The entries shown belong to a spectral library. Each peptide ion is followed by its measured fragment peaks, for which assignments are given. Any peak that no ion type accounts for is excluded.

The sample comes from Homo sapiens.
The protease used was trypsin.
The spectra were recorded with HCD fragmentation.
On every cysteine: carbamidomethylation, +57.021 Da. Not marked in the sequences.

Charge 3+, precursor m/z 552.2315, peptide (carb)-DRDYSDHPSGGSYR
185.092 (0.078) (internal PS)
235.117 (0.016) (internal HP)
315.139 (0.026) (b2)
321.154 (0.034) (y2-17)
338.180 (0.016) (y2)
353.166 (0.028) (y7-18^2+)
362.173 (0.779) (y7^2+)
421.697 (0.056) (y8-18^2+)
430.167 (0.048) (b3)
430.702 (0.062) (y8^2+)
457.669 (0.029) (b7-18^2+)
458.166 (0.062) (b7-17^2+)
466.677 (0.226) (b7^2+)
482.234 (0.027) (y4)
499.553 (0.064) (y13^3+)
515.202 (0.012) (b8^2+)
531.726 (0.012) (y10^2+)
539.255 (0.345) (y5)
546.227 (0.176) (parent-18^3+)
546.558 (0.384) (parent-17^3+)
550.203 (0.015) (b9-17^2+)
593.230 (0.014) (b4)
608.276 (0.048) (y6-18)
609.260 (0.016) (y6-17)
613.259 (0.034) (y11^2+)
626.287 (0.713) (y6)
650.243 (0.015) (b12-18^2+)
659.255 (0.012) (b12^2+)
670.773 (0.029) (y12^2+)
680.259 (0.034) (b5)
705.330 (0.064) (y7-18)
723.339 (1.000) (y7)
777.275 (0.030) (b6-18)
778.261 (0.206) (b6-17)
795.287 (0.921) (b6)
904.349 (0.028) (a7)
914.328 (0.070) (b7-18)
915.320 (0.155) (b7-17)
932.345 (0.366) (b7)
How sure: very strong